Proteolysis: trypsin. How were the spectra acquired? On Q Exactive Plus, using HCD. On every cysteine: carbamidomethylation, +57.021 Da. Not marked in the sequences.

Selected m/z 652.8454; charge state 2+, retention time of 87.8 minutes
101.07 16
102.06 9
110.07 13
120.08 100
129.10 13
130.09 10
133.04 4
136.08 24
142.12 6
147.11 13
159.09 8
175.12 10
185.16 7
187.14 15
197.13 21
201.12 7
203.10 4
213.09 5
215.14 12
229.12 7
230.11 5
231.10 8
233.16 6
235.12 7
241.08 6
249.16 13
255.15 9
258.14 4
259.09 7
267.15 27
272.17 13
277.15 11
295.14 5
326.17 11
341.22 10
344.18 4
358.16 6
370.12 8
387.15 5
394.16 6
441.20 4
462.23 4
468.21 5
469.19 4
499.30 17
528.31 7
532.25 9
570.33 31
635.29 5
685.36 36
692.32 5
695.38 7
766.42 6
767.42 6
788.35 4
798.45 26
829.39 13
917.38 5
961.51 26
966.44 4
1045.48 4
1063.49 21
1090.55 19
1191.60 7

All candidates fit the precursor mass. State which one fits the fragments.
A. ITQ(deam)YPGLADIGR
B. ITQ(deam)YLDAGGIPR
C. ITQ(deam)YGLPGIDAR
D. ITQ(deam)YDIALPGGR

Answer: B, ITQ(deam)YLDAGGIPR. Matched b and y ions by option: 7 for A, 11 for B, 7 for C and 9 for D.

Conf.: 99%
Marked peaks: y7 685.36 | y6 570.33 | y8 798.45 | y9 961.51 | imm. Y 136.08 | b2-18 197.13 | y10 1090.55 | y5 499.30 | a2 187.14 | y2 272.17 | b2 215.14 | y6-17^2 277.15 | b3-18 326.17 | y1 175.12 | y2-17 255.15 | y11 1191.60 | internal TQ(deam)Y 394.16 | b3 344.18